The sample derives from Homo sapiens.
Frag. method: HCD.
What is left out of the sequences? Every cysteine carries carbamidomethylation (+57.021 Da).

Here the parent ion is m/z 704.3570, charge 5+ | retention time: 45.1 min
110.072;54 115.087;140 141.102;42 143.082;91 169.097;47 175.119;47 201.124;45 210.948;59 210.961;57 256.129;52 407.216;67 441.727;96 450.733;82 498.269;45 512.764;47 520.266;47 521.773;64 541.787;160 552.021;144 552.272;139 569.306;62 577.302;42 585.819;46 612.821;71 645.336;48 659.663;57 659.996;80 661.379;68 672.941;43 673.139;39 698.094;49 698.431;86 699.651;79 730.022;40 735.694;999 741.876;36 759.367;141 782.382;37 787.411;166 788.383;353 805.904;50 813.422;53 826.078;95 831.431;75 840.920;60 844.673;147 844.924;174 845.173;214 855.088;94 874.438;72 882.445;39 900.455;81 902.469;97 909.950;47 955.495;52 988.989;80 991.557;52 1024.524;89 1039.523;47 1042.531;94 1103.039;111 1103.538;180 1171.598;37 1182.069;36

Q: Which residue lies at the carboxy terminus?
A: Arginine (R)

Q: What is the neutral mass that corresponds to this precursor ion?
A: First m/z − 1.00728, then × 5: 3516.749 Da.

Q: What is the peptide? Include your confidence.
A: AAPYRDLPASLSAPMSAAHQLQAMHAQSAELQR
ID confidence: 0.99

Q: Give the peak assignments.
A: 110.072 imm H | 115.087 a2 | 141.102 AP-CO internal | 143.082 b2 | 169.097 AP internal | 175.119 y1 | 201.124 SL internal | 256.129 PAS internal | 407.216 y7-H2O^2+ | 512.764 b10-H2O^2+ | 520.266 y9^2+ | 521.773 b10^2+ | 569.306 b11-H2O^2+ | 612.821 b12-H2O^2+ | 645.336 PYRDL internal | 659.663 y18^3+ | 659.996 y18^3+ 13C | 735.694 y20^3+ | 741.876 y13^2+ | 759.367 y21^3+ | 787.411 b7 | 788.383 y22^3+ | 805.904 y14^2+ | 813.422 y7-H2O | 826.078 y23^3+ | 831.431 y7 | 855.088 y24^3+ | 874.438 y15^2+ | 902.469 y8 | 909.950 y16^2+ | 955.495 b9 | 988.989 y18^2+ | 1024.524 b10-H2O | 1039.523 y9 | 1042.531 b10 | 1103.039 y20^2+ | 1103.538 y20^2+ 13C | 1182.069 y22^2+